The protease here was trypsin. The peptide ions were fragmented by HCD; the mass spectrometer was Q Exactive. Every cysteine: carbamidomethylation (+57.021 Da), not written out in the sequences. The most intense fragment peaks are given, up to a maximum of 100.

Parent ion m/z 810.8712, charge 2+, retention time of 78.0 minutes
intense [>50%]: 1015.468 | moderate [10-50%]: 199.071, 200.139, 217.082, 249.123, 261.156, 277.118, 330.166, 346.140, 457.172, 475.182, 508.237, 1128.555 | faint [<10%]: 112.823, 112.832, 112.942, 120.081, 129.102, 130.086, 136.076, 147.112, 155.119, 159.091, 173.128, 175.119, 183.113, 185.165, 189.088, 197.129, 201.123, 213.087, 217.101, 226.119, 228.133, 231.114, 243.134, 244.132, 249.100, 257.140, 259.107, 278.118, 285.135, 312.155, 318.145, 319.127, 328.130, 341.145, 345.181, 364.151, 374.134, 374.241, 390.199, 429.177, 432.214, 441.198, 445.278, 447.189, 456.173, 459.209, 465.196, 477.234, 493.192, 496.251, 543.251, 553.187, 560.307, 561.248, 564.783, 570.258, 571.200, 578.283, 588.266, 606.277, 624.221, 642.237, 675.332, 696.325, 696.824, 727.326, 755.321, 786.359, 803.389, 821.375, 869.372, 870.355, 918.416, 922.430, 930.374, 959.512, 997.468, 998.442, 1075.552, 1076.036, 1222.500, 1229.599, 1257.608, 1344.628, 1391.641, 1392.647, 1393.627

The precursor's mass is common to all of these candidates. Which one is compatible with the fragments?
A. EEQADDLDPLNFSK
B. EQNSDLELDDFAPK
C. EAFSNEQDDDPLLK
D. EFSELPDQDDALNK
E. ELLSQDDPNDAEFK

Option D.

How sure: 99%
Identified fragments:
y9 1015.47
int(SE) 217.08
int(SE-H2O) 199.07
a2 249.12
b3-H2O 346.14
b4-H2O 475.18
y9^2 508.24
b2 277.12
y10 1128.56
int(LN-CO) 200.14
int(SEL) 330.17
y2 261.16
y1-H2O 129.10
b4 493.19
imm F 120.08
y12 1344.63
y7 803.39
b2-H2O 259.11
y4 445.28
b3 364.15
y5 560.31
y10^2 564.78
y9-NH3 998.44
int(EL) 243.13
int(PDQD) 456.17
int(PDQDD) 571.20
int(PDQDDA) 642.24
b5-H2O 588.27
a5 578.28
int(PDQ) 341.15
y1 147.11
y8 918.42
int(SEL-H2O) 312.16
y9-H2O 997.47
y3 374.24
y6 675.33
int(PD) 213.09
b5 606.28
int(LN) 228.13
y7-NH3 786.36
int(FSEL) 477.23
a4 465.20
int(SE-CO) 189.09
y11 1257.61
y2-NH3 244.13
y1-NH3 130.09